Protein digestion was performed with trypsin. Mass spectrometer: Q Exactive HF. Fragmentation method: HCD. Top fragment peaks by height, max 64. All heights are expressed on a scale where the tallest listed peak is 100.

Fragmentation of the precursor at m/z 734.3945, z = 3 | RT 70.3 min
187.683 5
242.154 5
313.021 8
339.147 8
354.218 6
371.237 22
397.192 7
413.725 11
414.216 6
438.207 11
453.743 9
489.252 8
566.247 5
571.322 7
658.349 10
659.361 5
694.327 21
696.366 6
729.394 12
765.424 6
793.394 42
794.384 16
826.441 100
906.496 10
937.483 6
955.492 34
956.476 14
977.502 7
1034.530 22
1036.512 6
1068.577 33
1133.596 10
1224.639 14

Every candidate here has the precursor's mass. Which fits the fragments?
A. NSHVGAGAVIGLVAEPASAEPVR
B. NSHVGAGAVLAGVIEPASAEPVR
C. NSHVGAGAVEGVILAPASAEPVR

Candidate B: NSHVGAGAVLAGVIEPASAEPVR. In terms of matched b and y ions, the counts are 13 for A, 18 for B and 10 for C.

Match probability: 99%
Identified fragments: y8 826.441; b9 793.394; y9 955.492; y10 1068.577; b12 1034.530; y3 371.237; b8 694.327; y12 1224.639; y7 729.394; y8^2 413.725; b4 438.207; b10 906.496; y6 658.349; b13 1133.596; b10^2 453.743; b3 339.147; y5 571.322; b11 977.502; y3-NH3 354.218; y9-H2O 937.483